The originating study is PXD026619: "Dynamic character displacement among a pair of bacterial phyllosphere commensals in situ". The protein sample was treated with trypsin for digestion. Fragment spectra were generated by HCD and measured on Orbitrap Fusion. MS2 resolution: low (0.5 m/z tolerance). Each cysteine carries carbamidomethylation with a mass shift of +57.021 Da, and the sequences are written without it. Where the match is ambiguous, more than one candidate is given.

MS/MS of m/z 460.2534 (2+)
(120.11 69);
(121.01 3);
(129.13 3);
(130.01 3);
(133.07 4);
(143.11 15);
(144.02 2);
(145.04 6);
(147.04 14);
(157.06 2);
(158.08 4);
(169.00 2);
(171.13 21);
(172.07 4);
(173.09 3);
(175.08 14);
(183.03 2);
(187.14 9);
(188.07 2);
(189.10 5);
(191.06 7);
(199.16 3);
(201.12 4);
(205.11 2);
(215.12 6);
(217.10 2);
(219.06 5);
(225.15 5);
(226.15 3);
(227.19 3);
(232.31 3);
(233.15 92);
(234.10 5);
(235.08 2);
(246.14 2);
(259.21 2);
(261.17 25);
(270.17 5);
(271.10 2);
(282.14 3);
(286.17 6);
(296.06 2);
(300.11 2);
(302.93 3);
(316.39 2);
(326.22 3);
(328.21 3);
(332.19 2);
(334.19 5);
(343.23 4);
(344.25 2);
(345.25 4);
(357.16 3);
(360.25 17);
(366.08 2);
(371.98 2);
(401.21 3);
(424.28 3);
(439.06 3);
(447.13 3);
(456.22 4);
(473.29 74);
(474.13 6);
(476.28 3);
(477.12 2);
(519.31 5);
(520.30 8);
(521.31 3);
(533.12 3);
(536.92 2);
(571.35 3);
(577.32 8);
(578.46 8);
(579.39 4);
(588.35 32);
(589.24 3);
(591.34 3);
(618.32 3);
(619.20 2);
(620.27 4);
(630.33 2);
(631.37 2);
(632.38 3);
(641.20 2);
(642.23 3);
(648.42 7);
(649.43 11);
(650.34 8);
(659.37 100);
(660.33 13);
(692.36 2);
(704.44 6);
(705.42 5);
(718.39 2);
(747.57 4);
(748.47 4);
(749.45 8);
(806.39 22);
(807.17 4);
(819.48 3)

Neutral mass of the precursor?
The value is 918.492 Da, the product of (m/z − 1.00728) and 2.

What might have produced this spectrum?
LFADLGQR
ID confidence: 0.99
Competing matches: none in contention

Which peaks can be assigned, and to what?
175.08 = y1 +R, 360.25 = y3 +GQ, 473.29 = y4 +L, 588.35 = y5 +D, 659.37 = y6 +A, 806.39 = y7 +F, 261.17 = b2 +LF, 332.19 = b3 +A, 158.08 = y1-NH3, 456.22 = y4-NH3, 233.15 = a2, 120.11 = imm. F, 474.13 = y4 13C, 589.24 = y5 13C, 660.33 = y6 13C

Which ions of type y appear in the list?
y1, y3, y4, y5, y6 and y7.

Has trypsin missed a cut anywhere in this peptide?
No missed cleavages.

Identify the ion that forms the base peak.
m/z 659.37 is due to y6, that is, the last 6 residues (ADLGQR), charge 1+.